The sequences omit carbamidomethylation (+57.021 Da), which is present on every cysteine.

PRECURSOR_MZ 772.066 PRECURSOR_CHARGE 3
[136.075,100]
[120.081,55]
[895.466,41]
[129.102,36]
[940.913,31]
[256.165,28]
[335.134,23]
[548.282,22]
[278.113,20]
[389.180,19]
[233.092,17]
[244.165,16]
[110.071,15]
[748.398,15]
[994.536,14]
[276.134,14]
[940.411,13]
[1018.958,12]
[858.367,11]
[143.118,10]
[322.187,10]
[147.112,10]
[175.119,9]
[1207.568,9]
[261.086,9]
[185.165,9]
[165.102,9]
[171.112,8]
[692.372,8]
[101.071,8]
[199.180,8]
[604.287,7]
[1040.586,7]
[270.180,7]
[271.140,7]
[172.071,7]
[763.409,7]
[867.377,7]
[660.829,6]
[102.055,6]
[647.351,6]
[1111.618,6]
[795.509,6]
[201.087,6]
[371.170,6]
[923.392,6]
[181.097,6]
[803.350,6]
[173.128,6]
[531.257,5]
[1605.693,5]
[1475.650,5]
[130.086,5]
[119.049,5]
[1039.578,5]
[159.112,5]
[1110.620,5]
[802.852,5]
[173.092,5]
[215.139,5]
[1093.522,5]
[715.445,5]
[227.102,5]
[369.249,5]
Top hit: AELQHIATNDNLVFTVPEFR [near certain, 99%]
Modified residues: none
Chemical formula: C104H160N28O32
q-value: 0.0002
Observed mass: 2313.176 Da
Stretches of unproven order: A1-E2, L3-I6, T8-D10, P17-E18
Assignments:
175.119 y1
322.187 y2
548.282 y4
647.351 y5
748.398 y6
895.466 y7
994.536 y8
201.087 b2
692.372 b6
763.409 b7
1093.522 b10
1207.568 b11
604.287 b11(2+)
660.829 b12(2+)
531.257 y4-NH3
173.092 a2
101.071 imm. Q
102.055 imm. E
110.071 imm. H
120.081 imm. F

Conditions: Proteolytic enzyme: trypsin. Measured on Q Exactive HF-X.